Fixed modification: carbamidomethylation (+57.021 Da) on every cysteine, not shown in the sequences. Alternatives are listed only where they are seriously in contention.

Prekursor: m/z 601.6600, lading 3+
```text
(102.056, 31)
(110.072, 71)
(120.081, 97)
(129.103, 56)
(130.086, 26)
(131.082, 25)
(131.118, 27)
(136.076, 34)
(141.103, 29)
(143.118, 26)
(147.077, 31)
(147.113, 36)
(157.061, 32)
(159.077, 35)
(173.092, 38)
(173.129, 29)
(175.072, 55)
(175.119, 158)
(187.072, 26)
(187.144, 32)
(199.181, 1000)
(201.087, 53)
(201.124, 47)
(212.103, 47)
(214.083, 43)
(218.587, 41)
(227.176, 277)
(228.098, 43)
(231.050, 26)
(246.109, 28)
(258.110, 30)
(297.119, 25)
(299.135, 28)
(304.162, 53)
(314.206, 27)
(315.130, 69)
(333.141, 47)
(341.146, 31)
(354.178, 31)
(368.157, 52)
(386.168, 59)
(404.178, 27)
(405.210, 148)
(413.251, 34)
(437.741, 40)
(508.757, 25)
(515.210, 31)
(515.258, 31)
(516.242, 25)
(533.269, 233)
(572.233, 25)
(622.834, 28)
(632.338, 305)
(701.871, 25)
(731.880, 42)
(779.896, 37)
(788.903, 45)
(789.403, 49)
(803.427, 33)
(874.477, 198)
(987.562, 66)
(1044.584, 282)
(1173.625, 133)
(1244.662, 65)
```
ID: LLSSGTAEGLK[GG]VQTER
Certainty: 0.99
Modifications: a diglycine remnant of ubiquitin on K11 | Molecular formula: C75H131N23O28 | Matched intensity: 78% | Bond coverage: 13 of 15 | Taxon: Homo sapiens
Annotated peaks:
- 175.119: y_1
- 304.162: y_2
- 405.210: y_3
- 533.269: y_4
- 632.338: y_5
- 874.477: y_6
- 437.741: y_6²⁺
- 987.562: y_7
- 1044.584: y_8
- 1173.625: y_9
- 1244.662: y_10
- 622.834: y_10²⁺
- 701.871: y_12²⁺
- 788.903: y_14²⁺
- 227.176: b_2
- 314.206: b_3
- 515.258: y_4-H2O
- 516.242: y_4-NH3
- 779.896: y_14-H2O²⁺
- 199.181: a_2
- 131.082: internal GT-CO
- 147.077: internal SS-CO
- 157.061: internal SS-H2O
- 159.077: internal GT
- 173.092: internal TA
- 173.129: internal LS-CO
- 175.072: internal SS
- 187.072: internal EG
- 201.087: internal AE
- 201.124: internal LS
- 228.098: internal SGT-H2O
- 246.109: internal SGT
- 258.110: internal AEG
- 333.141: internal SSGT
- 413.251: internal GLK[GG]
- 102.056: immonium E
- 789.403: y_14²⁺ M+1

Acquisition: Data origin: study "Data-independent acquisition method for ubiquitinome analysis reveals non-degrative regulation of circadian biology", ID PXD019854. Sample: Homo sapiens. Peptides were generated by digestion with trypsin. Which instrument and fragmentation? Q Exactive and HCD.